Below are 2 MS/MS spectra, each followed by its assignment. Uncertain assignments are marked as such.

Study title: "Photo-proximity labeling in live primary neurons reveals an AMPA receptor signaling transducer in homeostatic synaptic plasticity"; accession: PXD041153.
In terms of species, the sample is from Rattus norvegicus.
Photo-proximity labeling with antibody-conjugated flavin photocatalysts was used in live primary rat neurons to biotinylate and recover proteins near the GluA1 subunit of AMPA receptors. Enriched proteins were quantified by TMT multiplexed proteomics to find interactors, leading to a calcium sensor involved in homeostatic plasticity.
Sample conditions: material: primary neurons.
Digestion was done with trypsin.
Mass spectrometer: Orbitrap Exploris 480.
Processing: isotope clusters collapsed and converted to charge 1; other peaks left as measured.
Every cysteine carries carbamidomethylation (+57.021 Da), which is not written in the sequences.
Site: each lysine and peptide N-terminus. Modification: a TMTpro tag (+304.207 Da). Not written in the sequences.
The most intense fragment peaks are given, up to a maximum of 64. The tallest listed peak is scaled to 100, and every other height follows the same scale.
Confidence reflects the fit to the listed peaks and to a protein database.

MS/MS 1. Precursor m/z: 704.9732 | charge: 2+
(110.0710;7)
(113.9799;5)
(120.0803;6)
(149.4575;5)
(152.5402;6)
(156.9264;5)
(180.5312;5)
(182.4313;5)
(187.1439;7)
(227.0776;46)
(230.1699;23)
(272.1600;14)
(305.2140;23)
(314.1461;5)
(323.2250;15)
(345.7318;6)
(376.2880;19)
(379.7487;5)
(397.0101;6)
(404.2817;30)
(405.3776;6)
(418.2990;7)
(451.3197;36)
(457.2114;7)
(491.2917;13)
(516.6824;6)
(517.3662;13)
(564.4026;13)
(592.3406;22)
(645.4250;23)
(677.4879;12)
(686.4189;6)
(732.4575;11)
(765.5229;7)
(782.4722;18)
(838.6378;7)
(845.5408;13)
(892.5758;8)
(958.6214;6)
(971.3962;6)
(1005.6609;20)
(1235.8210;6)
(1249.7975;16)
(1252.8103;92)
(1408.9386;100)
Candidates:
1) VLQSIIK (50%)
2) VLQSLLK (50%)
The I/L forms fit the peaks equally well.
Peak annotations (best match): 305.2140 (tag ion), 376.2880 (a(1)), 404.2817 (b(1)), 451.3197 (y(1)), 517.3662 (b(2)), 564.4026 (y(2)), 645.4250 (b(3)), 677.4879 (y(3)), 732.4575 (b(4)), 845.5408 (b(5)), 892.5758 (y(5)), 958.6214 (b(6)), 1005.6609 (y(6)), 1408.9386 (prec)

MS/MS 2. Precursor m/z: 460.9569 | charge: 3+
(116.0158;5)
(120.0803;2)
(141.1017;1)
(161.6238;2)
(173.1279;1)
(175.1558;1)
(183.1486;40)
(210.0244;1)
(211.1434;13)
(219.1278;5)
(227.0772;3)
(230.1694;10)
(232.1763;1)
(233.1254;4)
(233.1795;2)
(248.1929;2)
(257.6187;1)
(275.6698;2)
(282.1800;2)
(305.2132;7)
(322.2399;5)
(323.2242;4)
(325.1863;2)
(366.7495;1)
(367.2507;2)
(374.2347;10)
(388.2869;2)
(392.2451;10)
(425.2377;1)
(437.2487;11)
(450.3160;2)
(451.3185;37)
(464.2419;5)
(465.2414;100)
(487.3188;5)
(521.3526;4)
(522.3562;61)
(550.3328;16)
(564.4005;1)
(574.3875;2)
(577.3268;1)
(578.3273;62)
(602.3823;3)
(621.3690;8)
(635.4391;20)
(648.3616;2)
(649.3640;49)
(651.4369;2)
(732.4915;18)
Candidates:
1) CLAALPK (80%)
Peak annotations: 183.1486 (LP-CO internal), 211.1434 (LP internal), 282.1800 (ALP internal), 305.2132 (tag ion), 366.7495 (y(4) 2+), 437.2487 (a(1)), 451.3185 (y(1)), 465.2414 (b(1)), 550.3328 (a(2)), 578.3273 (b(2)), 621.3690 (a(3)), 649.3640 (b(3)), 732.4915 (y(4))